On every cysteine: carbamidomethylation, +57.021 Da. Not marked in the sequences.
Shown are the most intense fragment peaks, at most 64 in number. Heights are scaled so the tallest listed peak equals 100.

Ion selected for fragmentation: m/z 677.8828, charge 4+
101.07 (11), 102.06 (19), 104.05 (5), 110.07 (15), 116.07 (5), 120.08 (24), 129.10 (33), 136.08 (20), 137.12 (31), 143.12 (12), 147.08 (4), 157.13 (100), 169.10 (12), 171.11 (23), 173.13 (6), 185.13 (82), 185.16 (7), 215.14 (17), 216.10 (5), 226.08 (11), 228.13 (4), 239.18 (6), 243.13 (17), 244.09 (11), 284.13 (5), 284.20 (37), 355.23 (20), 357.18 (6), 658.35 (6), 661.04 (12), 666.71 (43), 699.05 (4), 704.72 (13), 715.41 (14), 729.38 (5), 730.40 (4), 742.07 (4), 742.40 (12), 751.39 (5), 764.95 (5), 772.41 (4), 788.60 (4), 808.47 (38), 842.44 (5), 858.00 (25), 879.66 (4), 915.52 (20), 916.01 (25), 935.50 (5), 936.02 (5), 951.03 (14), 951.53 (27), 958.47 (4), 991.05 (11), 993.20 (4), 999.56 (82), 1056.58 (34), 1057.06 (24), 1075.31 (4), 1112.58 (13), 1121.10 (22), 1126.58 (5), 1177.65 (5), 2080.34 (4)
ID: AIVAIENPADVSVISSRNTGQRAVLK - probable
Precursor mass error: +1.5 ppm
Share of listed intensity explained: 74%
Bonds covered: 11 of 25
Neutral mass: 2707.502 Da
Explained peaks:
715.41,y13 2+
764.95,y14 2+
858.00,y16 2+
915.52,y17 2+
951.03,y18 2+
999.56,y19 2+
666.71,y19 3+
1056.58,y20 2+
704.72,y20 3+
1121.10,y21 2+
1177.65,y22 2+
185.13,b2
284.20,b3
355.23,b4
808.47,b8
129.10,y1-H2O
991.05,y19-NH3 2+
1112.58,y21-NH3 2+
157.13,a2
143.12,internal VA-CO
169.10,internal PA
171.11,internal VA
215.14,internal IE-CO
216.10,internal NT
226.08,internal EN-H2O
243.13,internal IE
244.09,internal EN
284.13,internal PAD
357.18,internal IEN
101.07,imm(Q)
102.06,imm(E)
951.53,y18 2+ isotope

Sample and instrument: In terms of species, the sample is from Homo sapiens. Experimental condition: strain: MCF-7; material: cell lysate; method: SILAC, Q Exactive; silac pair: MCF-7 vs MCF-7 control. Digestion was done with trypsin. MS2 fragmentation method: HCD.